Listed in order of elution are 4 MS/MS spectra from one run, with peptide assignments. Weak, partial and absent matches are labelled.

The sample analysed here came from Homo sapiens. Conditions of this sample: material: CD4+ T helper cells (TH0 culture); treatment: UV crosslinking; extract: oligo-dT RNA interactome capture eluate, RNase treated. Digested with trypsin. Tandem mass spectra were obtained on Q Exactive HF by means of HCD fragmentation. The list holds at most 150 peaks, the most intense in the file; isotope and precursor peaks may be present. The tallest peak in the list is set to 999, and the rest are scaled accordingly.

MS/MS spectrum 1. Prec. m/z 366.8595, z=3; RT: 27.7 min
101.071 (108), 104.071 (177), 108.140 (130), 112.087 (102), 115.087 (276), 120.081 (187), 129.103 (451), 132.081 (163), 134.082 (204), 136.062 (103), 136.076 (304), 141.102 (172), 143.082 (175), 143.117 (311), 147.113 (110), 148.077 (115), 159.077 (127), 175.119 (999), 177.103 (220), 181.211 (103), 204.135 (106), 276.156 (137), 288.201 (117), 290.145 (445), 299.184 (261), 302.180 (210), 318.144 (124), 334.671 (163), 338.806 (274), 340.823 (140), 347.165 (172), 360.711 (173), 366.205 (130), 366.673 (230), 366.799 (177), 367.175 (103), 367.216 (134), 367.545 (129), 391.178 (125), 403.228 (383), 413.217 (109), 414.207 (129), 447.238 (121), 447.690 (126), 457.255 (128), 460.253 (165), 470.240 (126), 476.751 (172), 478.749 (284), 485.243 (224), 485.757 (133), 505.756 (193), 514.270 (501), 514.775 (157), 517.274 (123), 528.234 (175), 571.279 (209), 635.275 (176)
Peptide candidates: {"AARE(cam)PNIDR": "good"}
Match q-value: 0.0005
Matched peaks:
y(1)	175.119
y(2)	290.145
y(3)	403.228
y(4)	517.274
y(7)++	478.749
y(8)++	514.270
b(2)	143.082
b(3)	299.184
b(4)	485.243
y(7)-NH3++	470.240
y(8)-NH3++	505.756
a(2)	115.087
a(4)	457.255
int ARE(cam)	414.207
immonium R-NH3	112.087
y(8)++ 13C	514.775

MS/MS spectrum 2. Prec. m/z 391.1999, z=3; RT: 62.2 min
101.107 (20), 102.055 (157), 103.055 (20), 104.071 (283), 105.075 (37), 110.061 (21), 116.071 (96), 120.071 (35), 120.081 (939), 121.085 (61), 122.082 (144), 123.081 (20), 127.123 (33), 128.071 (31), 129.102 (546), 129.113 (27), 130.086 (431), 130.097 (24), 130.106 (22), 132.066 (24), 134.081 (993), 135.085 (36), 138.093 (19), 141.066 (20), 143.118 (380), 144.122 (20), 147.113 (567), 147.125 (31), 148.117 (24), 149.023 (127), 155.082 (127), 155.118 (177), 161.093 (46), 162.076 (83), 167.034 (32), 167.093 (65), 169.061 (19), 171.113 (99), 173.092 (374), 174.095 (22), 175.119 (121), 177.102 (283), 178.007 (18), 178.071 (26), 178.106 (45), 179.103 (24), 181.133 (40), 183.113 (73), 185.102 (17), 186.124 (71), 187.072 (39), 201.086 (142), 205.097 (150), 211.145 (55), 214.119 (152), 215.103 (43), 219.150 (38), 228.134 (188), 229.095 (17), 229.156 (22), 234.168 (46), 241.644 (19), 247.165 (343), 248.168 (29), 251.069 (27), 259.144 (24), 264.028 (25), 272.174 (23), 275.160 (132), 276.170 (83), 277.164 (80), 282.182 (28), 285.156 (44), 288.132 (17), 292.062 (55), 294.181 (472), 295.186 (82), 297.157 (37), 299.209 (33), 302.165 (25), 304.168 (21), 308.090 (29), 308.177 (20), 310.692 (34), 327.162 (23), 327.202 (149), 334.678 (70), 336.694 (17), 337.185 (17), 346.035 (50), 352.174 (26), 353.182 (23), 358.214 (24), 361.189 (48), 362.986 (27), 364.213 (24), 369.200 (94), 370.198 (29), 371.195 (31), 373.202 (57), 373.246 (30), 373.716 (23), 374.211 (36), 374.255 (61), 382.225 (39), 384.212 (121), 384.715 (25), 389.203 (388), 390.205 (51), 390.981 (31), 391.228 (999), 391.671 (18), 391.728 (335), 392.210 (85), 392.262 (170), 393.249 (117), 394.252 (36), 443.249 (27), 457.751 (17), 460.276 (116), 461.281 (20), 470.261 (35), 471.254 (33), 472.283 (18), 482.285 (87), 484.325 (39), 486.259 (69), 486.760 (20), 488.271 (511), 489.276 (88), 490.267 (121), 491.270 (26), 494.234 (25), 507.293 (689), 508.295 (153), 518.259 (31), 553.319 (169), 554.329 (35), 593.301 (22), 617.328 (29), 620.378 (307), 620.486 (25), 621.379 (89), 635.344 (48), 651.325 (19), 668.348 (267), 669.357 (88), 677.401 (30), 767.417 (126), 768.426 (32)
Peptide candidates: {"AEGFVDALH(cam)R": "fair"}
Matched peaks:
y(1)	175.119
y(2)	369.200
y(2)++	185.102
y(3)	482.285
y(3)++	241.644
y(4)	553.319
y(4)++	277.164
y(5)	668.348
y(5)++	334.678
y(6)	767.417
y(6)++	384.212
y(7)++	457.751
y(8)++	486.259
b(2)	201.086
y(2)-NH3	352.174
y(5)-NH3	651.325
a(2)	173.092
int GFV	304.168
int DALH(cam)	494.234
immonium E	102.055
immonium F	120.081
immonium R	129.113
immonium F 13C	121.085
a(2) 13C	174.095
y(6)++ 13C	384.715
y(8)++ 13C	486.760
y(5) 13C	669.357
y(6) 13C	768.426

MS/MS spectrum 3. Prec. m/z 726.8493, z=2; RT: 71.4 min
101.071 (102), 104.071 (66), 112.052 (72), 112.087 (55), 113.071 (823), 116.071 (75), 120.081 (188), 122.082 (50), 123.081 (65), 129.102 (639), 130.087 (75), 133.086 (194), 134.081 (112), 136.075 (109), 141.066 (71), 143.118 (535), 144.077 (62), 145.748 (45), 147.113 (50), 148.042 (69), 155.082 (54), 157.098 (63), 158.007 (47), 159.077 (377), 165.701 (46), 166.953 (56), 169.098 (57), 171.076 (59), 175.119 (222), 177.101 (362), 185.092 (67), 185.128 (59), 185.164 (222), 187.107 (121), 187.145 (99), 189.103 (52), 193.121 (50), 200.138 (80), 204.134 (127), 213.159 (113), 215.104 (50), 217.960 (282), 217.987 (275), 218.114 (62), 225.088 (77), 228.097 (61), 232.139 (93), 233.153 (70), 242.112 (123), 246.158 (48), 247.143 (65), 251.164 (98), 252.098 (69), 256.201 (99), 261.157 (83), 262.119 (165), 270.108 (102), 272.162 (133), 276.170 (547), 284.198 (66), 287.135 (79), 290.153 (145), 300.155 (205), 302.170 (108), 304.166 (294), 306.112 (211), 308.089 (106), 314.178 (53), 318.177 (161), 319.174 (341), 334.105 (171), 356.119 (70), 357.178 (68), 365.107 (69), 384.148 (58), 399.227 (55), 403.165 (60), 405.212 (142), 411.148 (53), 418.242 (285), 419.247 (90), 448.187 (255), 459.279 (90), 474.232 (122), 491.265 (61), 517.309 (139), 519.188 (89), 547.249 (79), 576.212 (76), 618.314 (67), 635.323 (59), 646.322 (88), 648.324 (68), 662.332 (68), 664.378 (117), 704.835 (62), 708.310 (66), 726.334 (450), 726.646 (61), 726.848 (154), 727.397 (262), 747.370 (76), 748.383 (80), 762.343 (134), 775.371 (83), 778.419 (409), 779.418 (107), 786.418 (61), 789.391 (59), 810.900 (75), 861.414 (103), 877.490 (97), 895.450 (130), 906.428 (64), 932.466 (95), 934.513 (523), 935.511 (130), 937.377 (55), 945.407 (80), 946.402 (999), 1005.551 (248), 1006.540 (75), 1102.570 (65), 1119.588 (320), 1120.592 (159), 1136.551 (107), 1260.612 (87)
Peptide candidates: {"M(ox)E(cam)NAGVNFVVSGR": "tentative", "(cam)-M(ox)ENAGVNFVVSGR": "speculative"}
Matched peaks for the first candidate:
y(1)	175.119
y(2)	232.139
y(3)	319.174
y(4)	418.242
y(5)	517.309
y(6)	664.378
y(7)	778.419
y(8)	877.490
y(9)	934.513
y(10)	1005.551
y(11)	1119.588
b(2)	334.105
b(4)	519.188
b(5)	576.212
y(11)-NH3	1102.570
b(2)-CH4SO	270.108
a(2)	306.112
prec++	726.848
immonium R-NH3	112.087
immonium F	120.081
y(4) 13C	419.247
y(7) 13C	779.418
y(9) 13C	935.511
y(11) 13C	1120.592

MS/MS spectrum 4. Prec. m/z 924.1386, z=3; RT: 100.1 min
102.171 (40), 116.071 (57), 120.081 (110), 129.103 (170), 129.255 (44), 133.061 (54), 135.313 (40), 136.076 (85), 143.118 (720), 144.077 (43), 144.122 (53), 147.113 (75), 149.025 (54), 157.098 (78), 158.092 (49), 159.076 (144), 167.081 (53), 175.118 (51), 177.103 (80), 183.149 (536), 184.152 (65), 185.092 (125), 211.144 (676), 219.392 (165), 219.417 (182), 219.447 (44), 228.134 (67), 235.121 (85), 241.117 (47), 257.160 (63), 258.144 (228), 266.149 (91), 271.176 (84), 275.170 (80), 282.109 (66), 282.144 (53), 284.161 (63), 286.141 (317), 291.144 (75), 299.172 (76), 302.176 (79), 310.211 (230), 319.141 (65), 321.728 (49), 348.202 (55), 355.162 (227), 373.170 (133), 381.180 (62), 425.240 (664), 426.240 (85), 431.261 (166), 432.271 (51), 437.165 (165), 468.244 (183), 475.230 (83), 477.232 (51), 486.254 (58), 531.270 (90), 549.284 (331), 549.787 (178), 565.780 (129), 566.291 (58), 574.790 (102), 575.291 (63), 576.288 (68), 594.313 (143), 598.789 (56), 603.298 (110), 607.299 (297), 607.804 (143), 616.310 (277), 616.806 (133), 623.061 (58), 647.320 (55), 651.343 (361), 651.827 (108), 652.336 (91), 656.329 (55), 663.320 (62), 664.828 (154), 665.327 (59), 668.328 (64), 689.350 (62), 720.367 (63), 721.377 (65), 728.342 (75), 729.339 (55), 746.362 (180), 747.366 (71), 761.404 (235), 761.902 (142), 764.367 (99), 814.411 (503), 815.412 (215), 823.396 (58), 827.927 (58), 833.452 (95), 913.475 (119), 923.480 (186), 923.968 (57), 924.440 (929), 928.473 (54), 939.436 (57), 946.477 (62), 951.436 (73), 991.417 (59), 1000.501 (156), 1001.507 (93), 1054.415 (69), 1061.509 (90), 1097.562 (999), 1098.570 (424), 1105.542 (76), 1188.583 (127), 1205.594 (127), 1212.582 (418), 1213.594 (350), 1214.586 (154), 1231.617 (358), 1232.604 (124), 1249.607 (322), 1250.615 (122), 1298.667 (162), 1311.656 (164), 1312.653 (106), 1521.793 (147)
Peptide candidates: {"(cam)-IDSIPHLNNSTPLVDPSVYGYGVQK": "tentative", "ID(cam)SIPHLNNSTPLVDPSVYGYGVQK": "speculative"}
Matched peaks for the first candidate:
y(1)	147.113
y(2)	275.170
y(4)	431.261
y(5)	594.313
y(6)	651.343
y(7)	814.411
y(8)	913.475
y(9)	1000.501
y(10)	1097.562
y(10)++	549.284
y(11)	1212.582
y(12)	1311.656
y(12)++	656.329
y(14)	1521.793
y(14)++	761.404
b(2)	286.141
b(3)	373.170
b(4)	486.254
b(6)	720.367
b(7)	833.452
b(9)++	531.270
b(10)++	574.790
b(11)	1249.607
y(1)-H2O	129.103
y(2)-H2O	257.160
y(12)-H2O++	647.320
b(3)-H2O	355.162
b(4)-H2O	468.244
b(10)-H2O++	565.780
b(11)-H2O	1231.617
b(11)-NH3	1232.604
b(11)-H2O++	616.310
b(12)-H2O++	664.828
b(13)-H2O++	721.377
a(1)	143.118
a(2)	258.144
int GV	157.098
int PS-H2O	167.081
int IP-CO	183.149
int PS	185.092
int IP	211.144
int LN	228.134
int PH	235.121
int PSV-H2O	266.149
int PSV	284.161
int PLV	310.211
int IPH	348.202
int PLVD	425.240
int PHLNN	576.288
int PHLNNS	663.320
immonium Y	136.076
a(1) 13C	144.122
int IP-CO 13C	184.152
int PLVD 13C	426.240
y(10)++ 13C	549.787
b(10)++ 13C	575.291
b(11)-H2O++ 13C	616.806
b(12)-H2O++ 13C	665.327
y(14)++ 13C	761.902
y(7) 13C	815.412
y(9) 13C	1001.507
y(10) 13C	1098.570
y(11) 13C	1213.594
b(11) 13C	1250.615
y(12) 13C	1312.653